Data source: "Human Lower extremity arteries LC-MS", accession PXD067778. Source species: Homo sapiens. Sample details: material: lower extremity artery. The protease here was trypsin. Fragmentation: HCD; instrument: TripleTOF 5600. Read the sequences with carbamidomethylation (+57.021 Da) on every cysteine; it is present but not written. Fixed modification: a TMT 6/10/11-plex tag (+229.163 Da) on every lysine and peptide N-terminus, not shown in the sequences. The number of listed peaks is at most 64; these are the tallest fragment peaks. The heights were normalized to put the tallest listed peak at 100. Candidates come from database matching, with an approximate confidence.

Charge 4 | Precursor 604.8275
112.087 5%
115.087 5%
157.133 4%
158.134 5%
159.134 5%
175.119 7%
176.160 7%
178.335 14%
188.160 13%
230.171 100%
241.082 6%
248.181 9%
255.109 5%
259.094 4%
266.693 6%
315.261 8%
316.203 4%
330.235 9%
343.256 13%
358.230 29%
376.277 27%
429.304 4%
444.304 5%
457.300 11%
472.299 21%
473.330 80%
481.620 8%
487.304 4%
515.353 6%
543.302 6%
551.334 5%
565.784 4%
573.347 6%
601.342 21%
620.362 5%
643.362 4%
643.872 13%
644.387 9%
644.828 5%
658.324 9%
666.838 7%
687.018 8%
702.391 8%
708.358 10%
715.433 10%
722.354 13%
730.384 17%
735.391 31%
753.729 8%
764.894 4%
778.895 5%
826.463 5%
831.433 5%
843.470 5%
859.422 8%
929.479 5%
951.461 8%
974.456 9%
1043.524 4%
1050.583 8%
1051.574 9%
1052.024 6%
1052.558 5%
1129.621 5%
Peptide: LEEEEDRGQQLQAERK
Estimated probability: 0.99
Modifications: only the fixed ones | Calculated mass: 2415.2760 Da | Matched intensity: 47% | Cleavages seen: 12 of 15 | Precursor neutral mass: 2415.281 Da
Marked peaks: 112.087 -> Imm-R-17; 230.171 -> tag ion; 266.693 -> y2^2+; 315.261 -> a1; 343.256 -> b1; 376.277 -> y1; 444.304 -> a2; 472.299 -> b2; 481.620 -> y10^3+; 487.304 -> y6^2+; 515.353 -> y2-17; 551.334 -> y7^2+; 565.784 -> b7^2+; 573.347 -> a3; 601.342 -> b3; 643.872 -> y9^2+; 658.324 -> b9^2+; 702.391 -> a4; 715.433 -> y4-17; 722.354 -> b10^2+; 730.384 -> b4; 778.895 -> b11^2+; 831.433 -> a5; 859.422 -> b5; 974.456 -> b6